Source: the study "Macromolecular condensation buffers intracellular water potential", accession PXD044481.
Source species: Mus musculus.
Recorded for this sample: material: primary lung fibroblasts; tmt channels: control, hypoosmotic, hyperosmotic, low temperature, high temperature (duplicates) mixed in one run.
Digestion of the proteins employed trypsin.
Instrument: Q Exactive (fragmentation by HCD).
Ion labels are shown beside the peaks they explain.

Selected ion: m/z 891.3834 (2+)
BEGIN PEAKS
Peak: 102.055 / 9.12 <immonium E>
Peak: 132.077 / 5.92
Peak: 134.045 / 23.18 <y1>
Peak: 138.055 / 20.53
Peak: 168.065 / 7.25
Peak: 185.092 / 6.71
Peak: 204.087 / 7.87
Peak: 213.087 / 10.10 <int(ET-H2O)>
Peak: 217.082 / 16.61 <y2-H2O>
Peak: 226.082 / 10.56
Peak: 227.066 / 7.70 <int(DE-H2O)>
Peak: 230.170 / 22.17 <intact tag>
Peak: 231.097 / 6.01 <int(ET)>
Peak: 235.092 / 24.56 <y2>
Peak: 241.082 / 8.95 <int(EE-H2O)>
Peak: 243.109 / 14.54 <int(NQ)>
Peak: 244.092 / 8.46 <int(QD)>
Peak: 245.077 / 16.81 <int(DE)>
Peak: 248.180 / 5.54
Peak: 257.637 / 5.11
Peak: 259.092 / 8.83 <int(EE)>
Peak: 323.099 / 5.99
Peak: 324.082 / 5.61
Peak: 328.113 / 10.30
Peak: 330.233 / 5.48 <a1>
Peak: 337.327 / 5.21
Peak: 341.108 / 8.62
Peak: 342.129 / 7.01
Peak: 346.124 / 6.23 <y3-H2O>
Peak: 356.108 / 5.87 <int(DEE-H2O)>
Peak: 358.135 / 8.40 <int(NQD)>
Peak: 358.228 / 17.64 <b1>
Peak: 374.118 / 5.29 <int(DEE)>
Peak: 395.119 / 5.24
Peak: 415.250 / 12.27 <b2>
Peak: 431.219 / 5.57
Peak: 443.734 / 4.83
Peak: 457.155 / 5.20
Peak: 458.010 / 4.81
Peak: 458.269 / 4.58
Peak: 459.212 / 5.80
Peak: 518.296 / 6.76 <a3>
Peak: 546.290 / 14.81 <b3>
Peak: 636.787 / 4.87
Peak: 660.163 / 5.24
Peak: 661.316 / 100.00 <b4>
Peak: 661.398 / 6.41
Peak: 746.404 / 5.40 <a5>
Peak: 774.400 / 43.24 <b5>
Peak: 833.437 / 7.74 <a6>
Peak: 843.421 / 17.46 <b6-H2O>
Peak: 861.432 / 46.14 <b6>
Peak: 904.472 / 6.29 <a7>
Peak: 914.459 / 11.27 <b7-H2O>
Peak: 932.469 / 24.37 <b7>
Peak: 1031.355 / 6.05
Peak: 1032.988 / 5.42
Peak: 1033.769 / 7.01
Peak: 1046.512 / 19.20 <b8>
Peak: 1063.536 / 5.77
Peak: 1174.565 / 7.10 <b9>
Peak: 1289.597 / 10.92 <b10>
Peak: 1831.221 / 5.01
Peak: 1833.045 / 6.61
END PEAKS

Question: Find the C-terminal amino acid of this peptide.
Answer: Aspartate [D].

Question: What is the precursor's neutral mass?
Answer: Taking the proton mass 1.00728 off the m/z and then multiplying by 2 gives 1780.752 Da.

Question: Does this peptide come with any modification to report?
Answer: Yes. What should be reported: a TMT 6/10/11-plex tag on the N-terminus.

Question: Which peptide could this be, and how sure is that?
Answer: (+229.16)-QGMDLSANQDEETD
Posterior probability: 0.99

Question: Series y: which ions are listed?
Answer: y1 and y2.

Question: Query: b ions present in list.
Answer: b1, b2, b3, b4, b5, b6, b7, b8, b9 and b10.

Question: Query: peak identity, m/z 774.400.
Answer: You are looking at b5 at m/z 774.400, which corresponds to the first 5 residues (QGMDL), charge 1+.

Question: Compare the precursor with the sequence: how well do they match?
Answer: Theory gives m/z 891.3885; the error is then -5.7 ppm.